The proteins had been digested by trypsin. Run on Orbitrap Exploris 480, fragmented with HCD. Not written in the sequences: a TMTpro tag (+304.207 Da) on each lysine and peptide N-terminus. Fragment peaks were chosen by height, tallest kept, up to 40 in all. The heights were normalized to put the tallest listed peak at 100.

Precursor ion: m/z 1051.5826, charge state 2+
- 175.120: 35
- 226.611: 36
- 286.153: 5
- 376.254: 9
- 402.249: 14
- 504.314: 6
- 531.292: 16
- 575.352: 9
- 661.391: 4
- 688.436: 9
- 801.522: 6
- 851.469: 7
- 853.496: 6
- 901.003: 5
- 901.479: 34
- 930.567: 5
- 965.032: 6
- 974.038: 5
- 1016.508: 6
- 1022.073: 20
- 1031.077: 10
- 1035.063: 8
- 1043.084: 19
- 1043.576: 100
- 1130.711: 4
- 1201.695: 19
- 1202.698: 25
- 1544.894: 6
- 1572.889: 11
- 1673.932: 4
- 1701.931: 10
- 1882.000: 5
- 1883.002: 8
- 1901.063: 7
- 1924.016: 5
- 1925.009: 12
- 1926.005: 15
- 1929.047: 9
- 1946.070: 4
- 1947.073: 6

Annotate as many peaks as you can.
y1 +R 175.120 | y3 +VQ 402.249 | y4 +E 531.292 | y8 901.479 | y9 +D 1016.508 | b1 +A 376.254 | b2 +Q 504.314 | b3 +A 575.352 | b4 +L 688.436 | b5 +L 801.522 | b6 +E 930.567 | b8 +RD 1201.695 | y2-NH3 286.153 | b8 13C 1202.698

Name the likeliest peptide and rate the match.
1. AQALLERDGLAEEVQR (prob. 0.90)

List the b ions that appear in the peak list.
b1, b2, b3, b4, b5, b6 and b8.